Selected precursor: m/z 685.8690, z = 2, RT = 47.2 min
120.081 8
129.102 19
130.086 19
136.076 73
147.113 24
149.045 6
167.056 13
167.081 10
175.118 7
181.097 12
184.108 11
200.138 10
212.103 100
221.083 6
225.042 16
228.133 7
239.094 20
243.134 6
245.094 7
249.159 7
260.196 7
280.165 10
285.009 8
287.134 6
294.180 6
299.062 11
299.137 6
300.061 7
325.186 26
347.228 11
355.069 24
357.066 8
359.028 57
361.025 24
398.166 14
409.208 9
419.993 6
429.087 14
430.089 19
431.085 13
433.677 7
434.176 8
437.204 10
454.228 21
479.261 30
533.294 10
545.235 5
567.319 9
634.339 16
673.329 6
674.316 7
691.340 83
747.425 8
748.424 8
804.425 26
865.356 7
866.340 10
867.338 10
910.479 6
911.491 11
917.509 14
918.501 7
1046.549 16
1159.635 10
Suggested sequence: PNIELLPDGQFK
Conf.: 99%
Modified residues: none
Matched intensity: 47%
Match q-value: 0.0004
Neutral mass: 1369.723 Da
Order taken from the database: P1-N2, P7-D8, G9-Q10
Peaks accounted for: b2 212.103; y6 691.340; y4 479.261; b3 325.186; y7 804.425; y1 147.113; b4 454.228; y1-NH3 130.086; y1-H2O 129.102; y9 1046.549; internal-PDGQ 398.166; y8 917.509; a2 184.108; b4-NH3 437.204; internal-NI-CO 200.138; y10 1159.635; F immonium 120.081; internal-NI 228.133; y6-NH3 674.316; y6-H2O 673.329; y2 294.180; internal-IE 243.134; internal-PDGQF 545.235

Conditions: The proteins underwent trypsin digestion. MS instrument: Q Exactive | fragmentation: HCD.